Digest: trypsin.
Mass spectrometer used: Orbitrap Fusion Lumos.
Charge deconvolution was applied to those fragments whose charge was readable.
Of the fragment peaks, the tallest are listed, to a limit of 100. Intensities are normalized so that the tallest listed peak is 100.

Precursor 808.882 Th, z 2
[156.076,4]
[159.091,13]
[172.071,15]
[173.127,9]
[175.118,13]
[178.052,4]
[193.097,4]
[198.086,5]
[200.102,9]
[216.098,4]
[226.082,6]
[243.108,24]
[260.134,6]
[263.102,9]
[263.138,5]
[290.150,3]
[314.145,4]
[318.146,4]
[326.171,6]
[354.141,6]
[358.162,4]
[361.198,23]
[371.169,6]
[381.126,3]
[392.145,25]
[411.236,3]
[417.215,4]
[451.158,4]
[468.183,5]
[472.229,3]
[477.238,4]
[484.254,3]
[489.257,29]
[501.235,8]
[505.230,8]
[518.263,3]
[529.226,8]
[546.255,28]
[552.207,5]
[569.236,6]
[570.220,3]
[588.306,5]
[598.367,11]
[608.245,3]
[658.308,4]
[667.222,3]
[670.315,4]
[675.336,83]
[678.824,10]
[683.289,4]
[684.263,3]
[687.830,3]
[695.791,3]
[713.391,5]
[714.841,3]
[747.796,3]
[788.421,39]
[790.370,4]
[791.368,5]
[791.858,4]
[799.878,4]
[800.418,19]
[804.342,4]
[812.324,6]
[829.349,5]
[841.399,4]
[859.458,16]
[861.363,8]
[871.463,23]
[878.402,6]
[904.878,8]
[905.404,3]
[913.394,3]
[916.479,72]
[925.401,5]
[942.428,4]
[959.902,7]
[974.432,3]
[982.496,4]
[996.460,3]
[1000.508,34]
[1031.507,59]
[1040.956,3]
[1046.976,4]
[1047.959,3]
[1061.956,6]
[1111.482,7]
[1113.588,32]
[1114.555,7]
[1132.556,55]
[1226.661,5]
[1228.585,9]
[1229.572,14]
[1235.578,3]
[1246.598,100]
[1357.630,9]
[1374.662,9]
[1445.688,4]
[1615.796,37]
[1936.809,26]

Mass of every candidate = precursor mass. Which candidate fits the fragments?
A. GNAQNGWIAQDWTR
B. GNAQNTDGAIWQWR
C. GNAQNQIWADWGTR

Option B: GNAQNTDGAIWQWR. Compare the matched b and y ions: 10 for A, 18 for B and 9 for C.

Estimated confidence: 99%
Interpreted peaks: 159.091 is W immonium, 172.071 is b(2)+, 175.118 is y(1)+, 198.086 is int(NT-H2O), 200.102 is int(AQ), 216.098 is int(NT), 226.082 is b(3)-NH3+, 243.108 is b(3)+, 314.145 is int(NAQ), 354.141 is b(4)-NH3+, 361.198 is y(2)+, 371.169 is b(4)+, 468.183 is b(5)-NH3+, 472.229 is y(3)-NH3+, 489.257 is y(3)+, 569.236 is b(6)-NH3+, 658.308 is y(4)-NH3+, 675.336 is y(4)+, 678.824 is y(11)-H2O++, 684.263 is b(7)-NH3+, 687.830 is y(11)++, 714.841 is y(12)-NH3++, 788.421 is y(5)+, 799.878 is parent-H2O++, 812.324 is b(9)-NH3+, 829.349 is b(9)+, 859.458 is y(6)+, 916.479 is y(7)+, 925.401 is b(10)-NH3+, 942.428 is b(10)+, 1031.507 is y(8)+, 1111.482 is b(11)-NH3+, 1114.555 is y(9)-H2O+, 1132.556 is y(9)+, 1228.585 is y(10)-H2O+, 1229.572 is y(10)-NH3+, 1246.598 is y(10)+, 1357.630 is y(11)-NH3+, 1374.662 is y(11)+, 1445.688 is y(12)+